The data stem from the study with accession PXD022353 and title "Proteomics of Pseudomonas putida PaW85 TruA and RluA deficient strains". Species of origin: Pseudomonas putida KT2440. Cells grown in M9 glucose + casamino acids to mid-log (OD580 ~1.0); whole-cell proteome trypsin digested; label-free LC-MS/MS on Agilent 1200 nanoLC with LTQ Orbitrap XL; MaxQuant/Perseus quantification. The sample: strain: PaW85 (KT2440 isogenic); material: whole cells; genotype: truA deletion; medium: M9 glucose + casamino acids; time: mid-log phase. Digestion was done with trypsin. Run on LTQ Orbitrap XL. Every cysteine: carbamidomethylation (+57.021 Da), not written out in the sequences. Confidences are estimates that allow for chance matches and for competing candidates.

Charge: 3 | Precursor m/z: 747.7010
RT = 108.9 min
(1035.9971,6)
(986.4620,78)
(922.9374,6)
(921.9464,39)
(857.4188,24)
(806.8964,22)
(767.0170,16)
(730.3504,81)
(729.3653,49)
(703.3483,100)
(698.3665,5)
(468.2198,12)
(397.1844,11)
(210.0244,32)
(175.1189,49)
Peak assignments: {"y1 +R": 175.1189, "y6": 730.3504, "y12²⁺": 698.3665, "y14²⁺ +GC": 806.8964, "y15²⁺ +T": 857.4188, "y16²⁺ +E": 921.9464, "y17²⁺ +E": 986.4620, "y18²⁺ +V": 1035.9971}
Top hit: GLVEETGCPREVLANPQSER - 0.90
Theoretical neutral mass: 2240.0855 Da
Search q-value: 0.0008
From protein: Histidine lysine / arginine / ornithine ABC transporter-ATP binding subunit (hisP, Q88EI0)
Position in protein: 225-244
Order taken from the database: G1-L2, G7-C8, P9-A14, N15-E19